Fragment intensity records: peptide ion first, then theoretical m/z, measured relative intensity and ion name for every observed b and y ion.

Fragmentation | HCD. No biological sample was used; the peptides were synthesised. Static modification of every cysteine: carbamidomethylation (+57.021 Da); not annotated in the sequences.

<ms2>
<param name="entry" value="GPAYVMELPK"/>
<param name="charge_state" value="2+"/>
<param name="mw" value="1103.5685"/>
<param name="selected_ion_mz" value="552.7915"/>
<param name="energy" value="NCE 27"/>
<peaks>
  <pt mz="147.113" intensity="4.0" annotation="y1"/>
  <pt mz="155.081" intensity="60.0" annotation="b2"/>
  <pt mz="226.119" intensity="63.0" annotation="b3"/>
  <pt mz="244.166" intensity="42.0" annotation="y2"/>
  <pt mz="357.250" intensity="12.0" annotation="y3"/>
  <pt mz="389.182" intensity="22.0" annotation="b4"/>
  <pt mz="440.236" intensity="2.0" annotation="y7++"/>
  <pt mz="486.292" intensity="11.0" annotation="y4"/>
  <pt mz="488.250" intensity="17.0" annotation="b5"/>
  <pt mz="524.281" intensity="33.0" annotation="y9++"/>
  <pt mz="617.333" intensity="60.0" annotation="y5"/>
  <pt mz="619.291" intensity="4.0" annotation="b6"/>
  <pt mz="716.401" intensity="100.0" annotation="y6"/>
  <pt mz="748.333" intensity="4.0" annotation="b7"/>
  <pt mz="861.417" intensity="9.0" annotation="b8"/>
  <pt mz="879.464" intensity="83.0" annotation="y7"/>
  <pt mz="950.502" intensity="68.0" annotation="y8"/>
  <pt mz="958.470" intensity="1.0" annotation="b9"/>
</peaks>
</ms2>

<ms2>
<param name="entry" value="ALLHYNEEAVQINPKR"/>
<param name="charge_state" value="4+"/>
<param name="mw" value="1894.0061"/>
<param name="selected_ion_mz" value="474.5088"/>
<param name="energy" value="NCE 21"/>
<peaks>
  <pt mz="185.128" intensity="12.9" annotation="b2"/>
  <pt mz="285.512" intensity="3.2" annotation="y7+++"/>
  <pt mz="309.191" intensity="2.1" annotation="y8+++"/>
  <pt mz="314.200" intensity="3.2" annotation="y5++"/>
  <pt mz="356.692" intensity="2.1" annotation="b6++"/>
  <pt mz="378.230" intensity="16.1" annotation="y6++"/>
  <pt mz="400.267" intensity="4.3" annotation="y3"/>
  <pt mz="421.214" intensity="7.5" annotation="b7++"/>
  <pt mz="427.764" intensity="25.8" annotation="y7++"/>
  <pt mz="435.271" intensity="1.1" annotation="b4"/>
  <pt mz="463.283" intensity="54.8" annotation="y8++"/>
  <pt mz="485.735" intensity="9.7" annotation="b8++"/>
  <pt mz="514.310" intensity="5.4" annotation="y4"/>
  <pt mz="521.254" intensity="3.2" annotation="b9++"/>
  <pt mz="527.804" intensity="21.5" annotation="y9++"/>
  <pt mz="533.274" intensity="8.6" annotation="y13+++"/>
  <pt mz="570.969" intensity="100.0" annotation="y14+++"/>
  <pt mz="592.325" intensity="5.4" annotation="y10++"/>
  <pt mz="598.335" intensity="1.1" annotation="b5"/>
  <pt mz="608.664" intensity="15.1" annotation="y15+++"/>
  <pt mz="627.394" intensity="6.5" annotation="y5"/>
  <pt mz="649.347" intensity="2.1" annotation="y11++"/>
  <pt mz="712.378" intensity="6.5" annotation="b6"/>
  <pt mz="730.878" intensity="8.6" annotation="y12++"/>
  <pt mz="755.452" intensity="4.3" annotation="y6"/>
  <pt mz="841.420" intensity="10.8" annotation="b7"/>
  <pt mz="970.463" intensity="3.2" annotation="b8"/>
  <pt mz="1041.500" intensity="2.1" annotation="b9"/>
</peaks>
</ms2>

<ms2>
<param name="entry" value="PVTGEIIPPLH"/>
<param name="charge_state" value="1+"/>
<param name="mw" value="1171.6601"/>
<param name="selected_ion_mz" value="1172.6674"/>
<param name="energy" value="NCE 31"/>
<peaks>
  <pt mz="156.077" intensity="4.0" annotation="y1"/>
  <pt mz="197.128" intensity="2.0" annotation="b2"/>
  <pt mz="269.161" intensity="2.0" annotation="y2"/>
  <pt mz="298.176" intensity="2.0" annotation="b3"/>
  <pt mz="366.214" intensity="7.0" annotation="y3"/>
  <pt mz="463.266" intensity="100.0" annotation="y4"/>
  <pt mz="484.240" intensity="19.0" annotation="b5"/>
  <pt mz="576.350" intensity="3.0" annotation="y5"/>
  <pt mz="597.324" intensity="20.0" annotation="b6"/>
  <pt mz="710.408" intensity="8.0" annotation="b7"/>
  <pt mz="807.461" intensity="3.0" annotation="b8"/>
</peaks>
</ms2>